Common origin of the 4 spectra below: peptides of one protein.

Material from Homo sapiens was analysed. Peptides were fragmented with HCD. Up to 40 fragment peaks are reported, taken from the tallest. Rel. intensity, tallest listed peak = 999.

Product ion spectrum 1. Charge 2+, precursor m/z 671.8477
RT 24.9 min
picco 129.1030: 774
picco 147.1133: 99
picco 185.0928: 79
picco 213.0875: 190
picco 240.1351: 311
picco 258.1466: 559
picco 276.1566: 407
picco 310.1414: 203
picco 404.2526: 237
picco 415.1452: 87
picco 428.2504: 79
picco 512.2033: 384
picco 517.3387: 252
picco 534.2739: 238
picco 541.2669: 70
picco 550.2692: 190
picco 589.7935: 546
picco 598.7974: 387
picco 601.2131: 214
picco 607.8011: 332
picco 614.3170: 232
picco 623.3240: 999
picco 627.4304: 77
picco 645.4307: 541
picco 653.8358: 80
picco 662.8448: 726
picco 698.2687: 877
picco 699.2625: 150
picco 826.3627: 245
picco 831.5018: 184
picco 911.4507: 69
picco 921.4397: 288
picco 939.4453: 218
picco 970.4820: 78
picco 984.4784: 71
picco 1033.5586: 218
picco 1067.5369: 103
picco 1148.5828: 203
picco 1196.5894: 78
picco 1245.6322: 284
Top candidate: PPDSDADKLKEK
Estimated probability: 99%
Other candidates: none in contention
Annotation: 129.10 [y1-H2O+], 147.11 [y1+], 185.09 [internal PD-CO], 213.09 [internal PD], 258.15 [y2-H2O+], 276.16 [y2+], 310.14 [b3+], 404.25 [y3+], 415.15 [internal PDSD], 428.25 [internal ADKL], 512.20 [b5+], 517.34 [y4+], 534.27 [b10++], 589.79 [b11-H2O++], 598.80 [b11++], 601.21 [internal PDSDAD], 614.32 [y11-H2O++], 623.32 [y11++], 627.43 [y5-H2O+], 645.43 [y5+], 662.84 [parent-H2O++], 698.27 [b7+], 826.36 [b8+], 831.50 [y7+], 911.45 [a9+], 921.44 [b9-H2O+], 939.45 [b9+], 1033.56 [y9+], 1067.54 [b10+], 1148.58 [y10+], 1196.59 [b11+], 1245.63 [y11+]

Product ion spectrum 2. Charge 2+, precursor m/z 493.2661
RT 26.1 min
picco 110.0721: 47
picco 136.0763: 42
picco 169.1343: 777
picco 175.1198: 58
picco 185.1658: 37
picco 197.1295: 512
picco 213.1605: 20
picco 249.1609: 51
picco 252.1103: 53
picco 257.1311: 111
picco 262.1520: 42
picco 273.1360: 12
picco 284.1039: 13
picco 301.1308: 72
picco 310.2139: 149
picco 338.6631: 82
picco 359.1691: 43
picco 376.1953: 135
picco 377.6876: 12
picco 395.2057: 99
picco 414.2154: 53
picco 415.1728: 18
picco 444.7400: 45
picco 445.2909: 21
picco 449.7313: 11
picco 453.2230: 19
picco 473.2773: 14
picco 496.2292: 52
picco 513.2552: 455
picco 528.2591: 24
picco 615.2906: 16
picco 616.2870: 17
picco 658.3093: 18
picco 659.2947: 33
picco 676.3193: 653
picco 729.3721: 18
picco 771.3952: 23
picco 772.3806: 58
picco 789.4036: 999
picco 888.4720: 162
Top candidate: PVLYHNSR
Estimated probability: 99%
Other candidates: none in contention
Annotation: 110.07 [imm H], 136.08 [imm Y], 169.13 [a2+], 175.12 [y1+], 185.17 [internal VL-CO], 197.13 [b2+], 213.16 [internal VL], 252.11 [internal HN], 257.13 [y4++], 262.15 [y2+], 273.14 [internal YH-CO], 301.13 [internal YH], 310.21 [b3+], 338.66 [y5++], 359.17 [y3-NH3+], 376.20 [y3+], 395.21 [y6++], 414.22 [internal LYH], 415.17 [internal YHN], 444.74 [y7++], 473.28 [b4+], 496.23 [y4-NH3+], 513.26 [y4+], 528.26 [internal LYHN], 658.31 [y5-H2O+], 659.29 [y5-NH3+], 676.32 [y5+], 771.40 [y6-H2O+], 772.38 [y6-NH3+], 789.40 [y6+], 888.47 [y7+]

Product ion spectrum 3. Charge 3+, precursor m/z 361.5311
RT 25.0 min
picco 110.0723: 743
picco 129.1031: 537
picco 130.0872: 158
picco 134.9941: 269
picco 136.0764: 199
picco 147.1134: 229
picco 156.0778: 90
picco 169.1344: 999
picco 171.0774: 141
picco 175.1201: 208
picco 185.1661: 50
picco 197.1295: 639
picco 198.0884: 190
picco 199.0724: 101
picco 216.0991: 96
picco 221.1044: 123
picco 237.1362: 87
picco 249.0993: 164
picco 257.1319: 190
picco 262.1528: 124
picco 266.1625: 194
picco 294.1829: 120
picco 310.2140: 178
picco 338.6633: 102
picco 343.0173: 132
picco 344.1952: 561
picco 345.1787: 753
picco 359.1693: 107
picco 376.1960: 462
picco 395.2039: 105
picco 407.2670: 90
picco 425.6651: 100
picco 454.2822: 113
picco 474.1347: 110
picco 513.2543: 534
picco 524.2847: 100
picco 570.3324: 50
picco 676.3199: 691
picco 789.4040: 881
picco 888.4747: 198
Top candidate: PPVLYHNSR
Estimated probability: 99%
Other candidates: none in contention
Annotation: 110.07 [imm H], 136.08 [imm Y], 169.13 [internal PV-CO], 175.12 [y1+], 197.13 [internal PV], 257.13 [y4++], 262.15 [y2+], 294.18 [b3+], 310.21 [internal PVL], 338.66 [y5++], 359.17 [y3-NH3+], 376.20 [y3+], 395.20 [y6++], 407.27 [b4+], 513.25 [y4+], 570.33 [b5+], 676.32 [y5+], 789.40 [y6+], 888.47 [y7+]

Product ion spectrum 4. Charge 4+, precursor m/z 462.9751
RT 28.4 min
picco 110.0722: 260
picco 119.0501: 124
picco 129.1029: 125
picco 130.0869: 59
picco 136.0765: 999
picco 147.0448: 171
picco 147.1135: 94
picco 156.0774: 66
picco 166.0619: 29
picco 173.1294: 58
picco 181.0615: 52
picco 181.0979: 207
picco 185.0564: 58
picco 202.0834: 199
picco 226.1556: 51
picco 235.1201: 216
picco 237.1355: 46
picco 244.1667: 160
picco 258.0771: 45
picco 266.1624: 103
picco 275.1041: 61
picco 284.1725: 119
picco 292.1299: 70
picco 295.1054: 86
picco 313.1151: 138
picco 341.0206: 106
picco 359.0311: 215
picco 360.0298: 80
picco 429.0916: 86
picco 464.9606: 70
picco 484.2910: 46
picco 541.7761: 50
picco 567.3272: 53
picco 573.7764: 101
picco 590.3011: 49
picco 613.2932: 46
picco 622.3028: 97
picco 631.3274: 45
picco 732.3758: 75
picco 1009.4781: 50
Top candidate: YQSNLPHNYTM(ox)TVHK
Estimated probability: 99%
Other candidates: none in contention
Annotation: 110.07 [imm H], 129.10 [y1-H2O+], 130.09 [y1-NH3+], 136.08 [imm Y], 147.11 [y1+], 202.08 [internal SN], 235.12 [internal PH], 237.14 [internal VH], 266.16 [y2-H2O+], 275.10 [b2-NH3+], 284.17 [y2+], 292.13 [b2+], 484.29 [y4+], 541.78 [y9-CH4SO++], 567.33 [y5-CH4SO+], 573.78 [y9++], 590.30 [y10-CH4SO++], 613.29 [y10-H2O++], 622.30 [y10++], 631.33 [y5+], 732.38 [y6+], 1009.48 [y8+]

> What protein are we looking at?
Nonsense-mediated mRNA decay factor SMG8 (SMG8, Q8ND04).

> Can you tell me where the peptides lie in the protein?
YQSNLPHNYTMTVHK (511-525), PPVLYHNSR (596-604), PVLYHNSR (597-604), PPDSDADKLKEK (671-682).

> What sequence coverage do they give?
36 of 991 residues covered (4%).